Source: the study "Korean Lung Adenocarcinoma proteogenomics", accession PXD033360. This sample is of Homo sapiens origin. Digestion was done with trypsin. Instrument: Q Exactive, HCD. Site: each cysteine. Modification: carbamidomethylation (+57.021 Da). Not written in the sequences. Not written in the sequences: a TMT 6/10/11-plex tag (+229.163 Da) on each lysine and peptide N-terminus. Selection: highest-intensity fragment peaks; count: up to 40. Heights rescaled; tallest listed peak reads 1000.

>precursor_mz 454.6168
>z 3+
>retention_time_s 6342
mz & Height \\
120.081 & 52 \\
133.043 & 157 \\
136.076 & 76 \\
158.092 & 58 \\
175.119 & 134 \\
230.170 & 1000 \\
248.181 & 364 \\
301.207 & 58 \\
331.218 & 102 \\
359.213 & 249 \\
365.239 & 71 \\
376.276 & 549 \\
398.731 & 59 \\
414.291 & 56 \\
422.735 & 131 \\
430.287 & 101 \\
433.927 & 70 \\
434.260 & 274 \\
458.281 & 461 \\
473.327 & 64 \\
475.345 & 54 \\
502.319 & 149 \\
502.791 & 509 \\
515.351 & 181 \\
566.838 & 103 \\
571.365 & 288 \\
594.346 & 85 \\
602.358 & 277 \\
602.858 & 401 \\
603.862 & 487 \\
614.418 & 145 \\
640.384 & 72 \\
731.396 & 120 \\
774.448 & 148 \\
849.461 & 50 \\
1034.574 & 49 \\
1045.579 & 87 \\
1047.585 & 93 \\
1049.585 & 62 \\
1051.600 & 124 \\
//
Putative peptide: EVICVRK [high, 99%]
Modified residues: only the fixed ones
Formula: C54[13C]8H110N14[15N]2O15S
Calculated mass: 1360.8266 Da
Intensity explained: 48%
Backbone bonds with an ion: 5 of 6
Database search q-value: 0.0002
Species: Homo sapiens
Ions assigned:
  133.043 imm C(cam)
  230.170 cleaved tag
  331.218 a1
  359.213 b1
  376.276 y1
  430.287 a2
  458.281 b2
  502.319 y6^2+
  515.351 y2-17
  571.365 b3
  614.418 y3-17
  731.396 b4
  774.448 y4-17